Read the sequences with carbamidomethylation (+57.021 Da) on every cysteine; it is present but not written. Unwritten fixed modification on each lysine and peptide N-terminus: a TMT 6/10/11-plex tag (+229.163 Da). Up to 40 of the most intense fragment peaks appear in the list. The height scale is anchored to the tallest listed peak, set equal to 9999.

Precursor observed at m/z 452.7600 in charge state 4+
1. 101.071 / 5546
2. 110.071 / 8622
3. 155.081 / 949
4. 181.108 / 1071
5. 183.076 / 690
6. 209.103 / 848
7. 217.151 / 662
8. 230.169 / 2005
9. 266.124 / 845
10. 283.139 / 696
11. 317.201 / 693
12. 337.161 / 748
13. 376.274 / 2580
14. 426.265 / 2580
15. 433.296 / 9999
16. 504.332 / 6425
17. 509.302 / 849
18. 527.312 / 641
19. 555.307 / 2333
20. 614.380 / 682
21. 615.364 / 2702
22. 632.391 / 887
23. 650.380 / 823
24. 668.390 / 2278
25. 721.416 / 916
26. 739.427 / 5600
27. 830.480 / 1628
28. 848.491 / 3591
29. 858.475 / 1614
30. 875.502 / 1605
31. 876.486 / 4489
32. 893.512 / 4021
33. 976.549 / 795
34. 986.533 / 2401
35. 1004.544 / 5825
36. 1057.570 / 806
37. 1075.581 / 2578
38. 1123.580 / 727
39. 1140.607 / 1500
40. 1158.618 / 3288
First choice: SHTLAHQATQAGK
Confidence: secure, 99%
Next best: none
PTMs: only the fixed ones
Calculated mass: 1807.0106 Da
Error: +0.1 ppm
Matched intensity: 87%
Cleavages seen: 11 of 12
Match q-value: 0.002
Measured neutral mass: 1807.011 Da
Residues whose order the peaks leave open: H2-T3
Labelled peaks:
y2	433.296
imm. H	110.071
y3	504.332
b7	1004.544
b5	739.427
imm. Q	101.071
b6	876.486
a6	848.491
b9-H2O	1158.618
y4-NH3	615.364
y1	376.274
a2	426.265
b8	1075.581
b7-H2O	986.533
b3	555.307
b4	668.390
whole tag	230.169
b6-H2O	858.475
internal AH-CO	181.108
b5-H2O	721.416
y4	632.391
internal AH	209.103
internal HQ	266.124
b4-H2O	650.380
b8-H2O	1057.570
a7	976.549
internal AHQ	337.161
b1	317.201
y4-H2O	614.380
y2++	217.151
a3	527.312

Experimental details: The biological source of the sample is Nematostella vectensis. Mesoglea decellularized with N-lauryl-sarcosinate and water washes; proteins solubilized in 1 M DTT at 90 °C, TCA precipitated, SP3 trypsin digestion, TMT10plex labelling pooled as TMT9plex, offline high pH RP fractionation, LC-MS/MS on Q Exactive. Experimental condition: material: decellularized mesoglea (extracellular matrix). enzyme=trypsin. Analysis was carried out on Q Exactive.